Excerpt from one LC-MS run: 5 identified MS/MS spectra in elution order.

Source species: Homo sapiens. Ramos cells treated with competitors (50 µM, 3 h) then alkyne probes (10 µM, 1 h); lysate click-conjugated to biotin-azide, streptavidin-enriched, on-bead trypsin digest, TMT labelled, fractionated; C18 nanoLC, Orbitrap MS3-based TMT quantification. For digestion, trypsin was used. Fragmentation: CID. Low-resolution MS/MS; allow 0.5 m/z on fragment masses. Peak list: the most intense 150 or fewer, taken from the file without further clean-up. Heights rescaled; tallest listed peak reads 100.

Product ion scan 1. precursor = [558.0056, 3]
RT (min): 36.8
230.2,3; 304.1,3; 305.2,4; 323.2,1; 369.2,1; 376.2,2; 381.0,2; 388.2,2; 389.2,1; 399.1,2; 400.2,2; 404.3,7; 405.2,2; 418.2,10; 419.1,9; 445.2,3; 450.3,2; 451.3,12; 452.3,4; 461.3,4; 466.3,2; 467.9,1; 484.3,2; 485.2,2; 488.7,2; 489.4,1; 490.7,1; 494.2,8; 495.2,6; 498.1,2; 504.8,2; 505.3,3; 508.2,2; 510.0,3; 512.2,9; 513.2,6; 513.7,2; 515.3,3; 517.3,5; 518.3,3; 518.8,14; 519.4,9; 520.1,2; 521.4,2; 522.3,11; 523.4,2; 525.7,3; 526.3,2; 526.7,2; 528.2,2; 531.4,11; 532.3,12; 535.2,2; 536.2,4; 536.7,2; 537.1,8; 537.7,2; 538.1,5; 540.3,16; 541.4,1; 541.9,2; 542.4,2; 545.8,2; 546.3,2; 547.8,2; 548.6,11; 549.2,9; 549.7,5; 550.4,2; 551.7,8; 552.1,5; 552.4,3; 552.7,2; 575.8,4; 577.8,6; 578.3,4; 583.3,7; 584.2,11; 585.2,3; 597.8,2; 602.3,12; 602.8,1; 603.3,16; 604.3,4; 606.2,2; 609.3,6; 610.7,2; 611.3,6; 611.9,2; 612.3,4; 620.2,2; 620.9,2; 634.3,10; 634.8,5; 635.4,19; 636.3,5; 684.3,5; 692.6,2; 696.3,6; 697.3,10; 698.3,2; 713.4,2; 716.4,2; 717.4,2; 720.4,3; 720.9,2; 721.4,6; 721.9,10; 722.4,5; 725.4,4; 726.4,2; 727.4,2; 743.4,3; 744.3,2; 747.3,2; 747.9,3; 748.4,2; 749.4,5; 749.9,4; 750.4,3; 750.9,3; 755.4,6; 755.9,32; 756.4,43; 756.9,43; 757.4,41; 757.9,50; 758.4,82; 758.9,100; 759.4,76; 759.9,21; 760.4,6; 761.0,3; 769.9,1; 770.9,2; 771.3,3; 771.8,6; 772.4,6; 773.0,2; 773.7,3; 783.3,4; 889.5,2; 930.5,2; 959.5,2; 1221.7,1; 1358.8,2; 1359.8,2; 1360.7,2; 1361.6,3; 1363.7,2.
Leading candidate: (tmtpro)-RPALFSSSAK(tmtpro), 90%
Assignments: 451.3 is y1+, 452.3 is y1+ isotope, 461.3 is b1+, 522.3 is y2+ or y7++, 532.3 is b7++, 540.3 is b2-H2O+, 541.4 is b2-H2O+ isotope, 549.2 is y8-H2O++ or y8-NH3++, 602.3 is b9-H2O++, 609.3 is y3+, 696.3 is y4+, 783.3 is y5+

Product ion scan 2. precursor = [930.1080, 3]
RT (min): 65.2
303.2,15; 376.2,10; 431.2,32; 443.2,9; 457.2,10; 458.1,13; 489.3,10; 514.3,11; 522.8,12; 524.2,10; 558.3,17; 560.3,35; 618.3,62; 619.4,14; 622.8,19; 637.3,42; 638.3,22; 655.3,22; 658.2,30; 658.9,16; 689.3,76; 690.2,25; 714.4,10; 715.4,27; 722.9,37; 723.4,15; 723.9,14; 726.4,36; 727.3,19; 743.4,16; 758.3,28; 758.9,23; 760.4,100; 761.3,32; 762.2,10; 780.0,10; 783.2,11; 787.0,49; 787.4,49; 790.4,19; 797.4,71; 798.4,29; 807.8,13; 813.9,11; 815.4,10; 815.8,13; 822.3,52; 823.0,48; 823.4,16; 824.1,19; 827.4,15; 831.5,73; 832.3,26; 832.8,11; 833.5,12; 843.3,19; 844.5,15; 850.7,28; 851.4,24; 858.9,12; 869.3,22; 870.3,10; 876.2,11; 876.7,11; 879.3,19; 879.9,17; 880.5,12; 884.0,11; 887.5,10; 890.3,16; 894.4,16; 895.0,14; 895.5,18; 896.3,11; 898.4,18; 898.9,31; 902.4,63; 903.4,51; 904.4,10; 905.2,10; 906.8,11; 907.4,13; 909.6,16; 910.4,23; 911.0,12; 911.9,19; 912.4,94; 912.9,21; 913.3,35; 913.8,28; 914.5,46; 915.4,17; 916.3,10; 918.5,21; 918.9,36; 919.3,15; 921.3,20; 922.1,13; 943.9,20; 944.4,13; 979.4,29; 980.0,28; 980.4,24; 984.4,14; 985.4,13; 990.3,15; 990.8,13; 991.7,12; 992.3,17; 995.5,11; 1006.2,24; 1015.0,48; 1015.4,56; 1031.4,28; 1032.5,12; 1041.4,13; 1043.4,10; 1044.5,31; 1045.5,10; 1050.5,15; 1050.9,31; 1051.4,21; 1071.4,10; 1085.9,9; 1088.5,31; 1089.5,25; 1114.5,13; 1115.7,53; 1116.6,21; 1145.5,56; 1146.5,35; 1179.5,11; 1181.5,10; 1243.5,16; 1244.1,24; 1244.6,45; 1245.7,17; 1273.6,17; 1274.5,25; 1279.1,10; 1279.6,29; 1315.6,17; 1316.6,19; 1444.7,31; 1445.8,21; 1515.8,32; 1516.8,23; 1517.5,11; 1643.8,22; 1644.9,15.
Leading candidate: (tmtpro)-ALEPEAEAEAEAGAGGEAAAEEGAAGR, 99%
Assignments: 303.2 is y3+, 376.2 is b1+, 431.2 is y5+, 489.3 is b2+, 560.3 is y6+, 618.3 is b3+, 619.4 is b3+ isotope, 637.3 is y15++, 689.3 is y7+, 690.2 is y7+ isotope, 715.4 is b4+, 760.4 is y8+, 761.3 is y8+ isotope, 787.0 is b13++, 822.3 is b14++, 831.5 is y9+, 832.3 is y9+ isotope, 887.5 is a6+, 902.4 is y10+, 943.9 is b17++, 1015.4 is b19++, 1031.4 is y11+, 1032.5 is y11+ isotope, 1044.5 is b7+, 1045.5 is b7+ isotope, 1050.9 is b20++, 1071.4 is y12-NH3+, 1085.9 is y24++, 1088.5 is y12+, 1089.5 is y12+ isotope, 1145.5 is y13+, 1146.5 is y13+ isotope, 1179.5 is b22++, 1243.5 is b24++, 1244.6 is b9+, 1245.7 is b9+ isotope, 1273.6 is y15+, 1279.1 is b25++, 1315.6 is b10+, 1444.7 is b11+, 1445.8 is b11+ isotope, 1515.8 is b12+, 1516.8 is b12+ isotope, 1643.8 is b14+, 1644.9 is b14+ isotope

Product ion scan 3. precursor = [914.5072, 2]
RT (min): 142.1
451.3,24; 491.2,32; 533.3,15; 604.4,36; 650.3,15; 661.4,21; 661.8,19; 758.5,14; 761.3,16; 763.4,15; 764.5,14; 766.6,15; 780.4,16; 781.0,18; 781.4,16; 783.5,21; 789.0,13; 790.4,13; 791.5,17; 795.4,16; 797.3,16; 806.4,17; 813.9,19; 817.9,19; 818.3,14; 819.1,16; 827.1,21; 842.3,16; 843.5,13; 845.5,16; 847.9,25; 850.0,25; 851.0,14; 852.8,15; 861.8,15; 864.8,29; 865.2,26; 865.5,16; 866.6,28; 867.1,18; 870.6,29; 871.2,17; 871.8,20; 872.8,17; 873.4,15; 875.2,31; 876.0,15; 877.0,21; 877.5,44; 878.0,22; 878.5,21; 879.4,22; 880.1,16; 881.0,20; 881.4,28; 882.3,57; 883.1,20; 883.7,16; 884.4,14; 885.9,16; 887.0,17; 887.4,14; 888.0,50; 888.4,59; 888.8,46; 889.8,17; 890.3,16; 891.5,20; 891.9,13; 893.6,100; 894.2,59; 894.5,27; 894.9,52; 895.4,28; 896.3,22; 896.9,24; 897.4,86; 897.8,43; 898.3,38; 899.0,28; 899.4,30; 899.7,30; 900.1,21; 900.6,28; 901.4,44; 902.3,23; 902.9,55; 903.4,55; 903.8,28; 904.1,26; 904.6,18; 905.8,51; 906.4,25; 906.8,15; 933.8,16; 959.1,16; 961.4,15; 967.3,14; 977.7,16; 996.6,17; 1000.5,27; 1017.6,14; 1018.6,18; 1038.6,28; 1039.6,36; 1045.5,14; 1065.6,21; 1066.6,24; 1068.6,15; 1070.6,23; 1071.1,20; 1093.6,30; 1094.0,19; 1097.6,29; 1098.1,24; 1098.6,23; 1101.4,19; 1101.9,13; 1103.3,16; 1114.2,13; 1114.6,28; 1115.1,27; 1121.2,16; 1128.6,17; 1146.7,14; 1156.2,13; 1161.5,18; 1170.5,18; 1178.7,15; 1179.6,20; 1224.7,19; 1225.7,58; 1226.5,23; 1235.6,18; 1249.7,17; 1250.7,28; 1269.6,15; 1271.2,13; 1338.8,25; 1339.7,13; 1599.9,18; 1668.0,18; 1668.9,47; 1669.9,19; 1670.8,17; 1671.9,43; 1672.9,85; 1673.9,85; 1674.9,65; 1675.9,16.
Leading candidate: (tmtpro)-GEIWQFLALQYR, 90%
Assignments: 491.2 is b2+, 604.4 is b3+, 650.3 is y5+, 763.4 is y6+, 790.4 is b4+, 901.4 is b5-NH3+, 902.3 is b5-NH3+ isotope, 905.8 is precursor-H2O++, 1038.6 is y8+, 1065.6 is b6+, 1178.7 is b7+, 1224.7 is y9+, 1249.7 is b8+

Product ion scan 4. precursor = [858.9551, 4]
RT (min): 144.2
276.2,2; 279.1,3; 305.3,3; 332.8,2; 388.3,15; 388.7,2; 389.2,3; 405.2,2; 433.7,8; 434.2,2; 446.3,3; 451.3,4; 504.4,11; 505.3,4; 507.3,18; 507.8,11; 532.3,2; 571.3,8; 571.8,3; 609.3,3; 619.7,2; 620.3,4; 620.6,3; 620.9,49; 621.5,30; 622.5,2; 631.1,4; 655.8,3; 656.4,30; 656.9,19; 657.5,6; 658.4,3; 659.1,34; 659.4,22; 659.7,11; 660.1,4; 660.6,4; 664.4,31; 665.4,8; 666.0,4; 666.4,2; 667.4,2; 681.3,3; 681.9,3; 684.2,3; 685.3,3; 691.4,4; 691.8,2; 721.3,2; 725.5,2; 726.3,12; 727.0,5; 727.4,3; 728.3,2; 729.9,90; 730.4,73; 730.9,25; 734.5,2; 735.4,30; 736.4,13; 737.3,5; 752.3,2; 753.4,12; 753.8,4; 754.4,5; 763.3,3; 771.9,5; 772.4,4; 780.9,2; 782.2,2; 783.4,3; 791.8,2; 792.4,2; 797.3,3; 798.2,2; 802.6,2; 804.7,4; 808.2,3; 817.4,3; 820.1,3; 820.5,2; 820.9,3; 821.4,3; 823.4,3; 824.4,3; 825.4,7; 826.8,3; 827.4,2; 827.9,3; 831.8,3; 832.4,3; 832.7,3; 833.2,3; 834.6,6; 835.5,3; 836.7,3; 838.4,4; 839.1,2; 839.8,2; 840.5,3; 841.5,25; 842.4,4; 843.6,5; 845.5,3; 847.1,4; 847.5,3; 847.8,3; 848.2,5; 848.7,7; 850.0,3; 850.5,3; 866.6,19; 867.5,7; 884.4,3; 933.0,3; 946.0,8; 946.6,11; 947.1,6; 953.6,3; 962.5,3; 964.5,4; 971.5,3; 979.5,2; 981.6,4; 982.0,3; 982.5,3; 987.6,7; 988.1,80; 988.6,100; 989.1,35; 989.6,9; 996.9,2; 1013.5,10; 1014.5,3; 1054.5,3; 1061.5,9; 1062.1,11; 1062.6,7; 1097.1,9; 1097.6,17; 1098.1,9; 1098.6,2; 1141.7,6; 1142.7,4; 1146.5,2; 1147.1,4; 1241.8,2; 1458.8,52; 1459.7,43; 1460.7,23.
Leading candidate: (tmtpro)-AFTELFQVAC(cam)AK(tmtpro)PPPLGLC(cam)DYPSSR, 99%
Assignments: 446.3 is y4+, 609.3 is y5+, 620.9 is b8++, 729.9 is y13++, 735.4 is b4-H2O+, 736.4 is b4-H2O+ isotope, 753.4 is b4+, 866.6 is b5+, 867.5 is b5+ isotope, 884.4 is y7+, 946.0 is y14++, 988.1 is b12++, 1013.5 is b6+, 1014.5 is b6+ isotope, 1054.5 is y9+, 1061.5 is y16++, 1097.1 is y17++, 1141.7 is b7+, 1142.7 is b7+ isotope, 1458.8 is y13+, 1459.7 is y13+ isotope

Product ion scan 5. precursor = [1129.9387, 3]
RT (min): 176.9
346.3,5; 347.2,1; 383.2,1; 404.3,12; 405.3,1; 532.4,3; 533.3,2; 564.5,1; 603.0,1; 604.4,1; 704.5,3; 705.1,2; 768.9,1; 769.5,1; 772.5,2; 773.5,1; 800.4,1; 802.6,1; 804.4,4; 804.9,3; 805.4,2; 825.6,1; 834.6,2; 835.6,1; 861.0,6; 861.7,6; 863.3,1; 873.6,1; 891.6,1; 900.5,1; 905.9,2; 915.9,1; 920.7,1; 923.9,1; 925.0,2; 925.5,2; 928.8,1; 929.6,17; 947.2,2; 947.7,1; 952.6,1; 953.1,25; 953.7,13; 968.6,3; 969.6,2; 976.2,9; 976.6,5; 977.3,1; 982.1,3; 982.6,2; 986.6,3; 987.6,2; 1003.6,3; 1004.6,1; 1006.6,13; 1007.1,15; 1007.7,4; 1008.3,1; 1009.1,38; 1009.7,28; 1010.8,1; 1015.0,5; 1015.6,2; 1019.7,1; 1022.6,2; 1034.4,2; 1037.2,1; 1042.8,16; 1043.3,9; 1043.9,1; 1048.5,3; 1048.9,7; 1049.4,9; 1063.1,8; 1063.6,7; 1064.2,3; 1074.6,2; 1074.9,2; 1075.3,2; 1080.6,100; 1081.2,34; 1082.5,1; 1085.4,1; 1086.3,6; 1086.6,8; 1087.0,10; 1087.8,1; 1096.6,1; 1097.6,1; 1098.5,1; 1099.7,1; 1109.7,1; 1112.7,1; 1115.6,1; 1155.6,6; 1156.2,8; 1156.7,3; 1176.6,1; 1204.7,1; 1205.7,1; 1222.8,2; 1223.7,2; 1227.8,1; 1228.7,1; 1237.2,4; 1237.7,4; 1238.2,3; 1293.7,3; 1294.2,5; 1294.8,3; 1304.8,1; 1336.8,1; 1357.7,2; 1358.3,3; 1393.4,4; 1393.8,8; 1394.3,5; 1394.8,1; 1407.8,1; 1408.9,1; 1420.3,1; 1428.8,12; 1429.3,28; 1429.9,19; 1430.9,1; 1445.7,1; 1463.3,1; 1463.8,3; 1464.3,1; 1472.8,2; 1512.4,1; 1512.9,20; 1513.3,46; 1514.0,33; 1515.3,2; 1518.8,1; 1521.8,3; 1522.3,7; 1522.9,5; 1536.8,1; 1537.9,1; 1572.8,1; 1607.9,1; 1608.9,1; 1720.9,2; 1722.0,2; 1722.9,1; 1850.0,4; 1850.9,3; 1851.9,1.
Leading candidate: (tmtpro)-VPSM(ox)VSTSLNAEALQYLQGYLQAASVTLL, 90%
Assignments: 346.3 is y3+, 404.3 is b1+, 405.3 is b1+ isotope, 532.4 is y5+, 861.0 is b14++, 1006.6 is b16++, 1063.1 is b17++, 1155.6 is b19++, 1222.8 is b9+, 1223.7 is b9+ isotope, 1237.2 is b20++, 1293.7 is b21++, 1393.4 is b23++, 1428.8 is b24++, 1512.9 is b26-H2O++